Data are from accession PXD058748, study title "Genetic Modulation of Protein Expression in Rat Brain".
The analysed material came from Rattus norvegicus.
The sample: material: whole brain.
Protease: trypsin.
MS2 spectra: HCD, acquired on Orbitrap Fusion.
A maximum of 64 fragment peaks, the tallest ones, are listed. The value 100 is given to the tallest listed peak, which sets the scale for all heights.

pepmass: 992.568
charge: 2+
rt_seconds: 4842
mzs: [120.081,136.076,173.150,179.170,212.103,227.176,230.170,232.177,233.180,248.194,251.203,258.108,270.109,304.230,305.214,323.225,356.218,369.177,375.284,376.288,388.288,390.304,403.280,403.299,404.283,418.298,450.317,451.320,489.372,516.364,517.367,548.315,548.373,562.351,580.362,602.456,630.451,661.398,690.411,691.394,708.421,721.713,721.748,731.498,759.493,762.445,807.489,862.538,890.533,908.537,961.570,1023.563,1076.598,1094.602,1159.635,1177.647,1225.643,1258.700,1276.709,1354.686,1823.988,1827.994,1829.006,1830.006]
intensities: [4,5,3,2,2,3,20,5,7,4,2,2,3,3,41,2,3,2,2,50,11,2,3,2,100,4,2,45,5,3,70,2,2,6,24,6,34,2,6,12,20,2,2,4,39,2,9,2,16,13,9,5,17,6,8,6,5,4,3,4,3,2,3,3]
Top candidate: [TMTpro]-VLIEMADTVQEK[TMTpro]
How sure: almost certain, 99%
PTMs: a TMTpro tag on the N-terminus and a TMTpro tag on K12 | Molecular formula: C75[13C]14H152N16[15N]4O27S | Source protein: Inactive phospholipase C-like protein 1 (Plcl1, Q62688) | Neutral mass: 1983.121 Da | Order not fixed by the main ion series: none
Fragment ions: 227.176 = internal LI; 258.108 = internal QE; 305.214 = intact tag; 356.218 = internal LIE; 376.288 = a1; 404.283 = b1; 451.320 = y1; 489.372 = a2; 517.367 = b2; 562.351 = y2-H2O; 580.362 = y2; 602.456 = a3; 630.451 = b3; 690.411 = y3-H2O; 691.394 = y3-NH3; 708.421 = y3; 731.498 = a4; 759.493 = b4; 807.489 = y4; 862.538 = a5; 890.533 = b5; 908.537 = y5; 961.570 = b6; 1023.563 = y6; 1076.598 = b7; 1094.602 = y7; 1159.635 = b8-H2O; 1177.647 = b8; 1225.643 = y8; 1258.700 = b9-H2O; 1276.709 = b9; 1354.686 = y9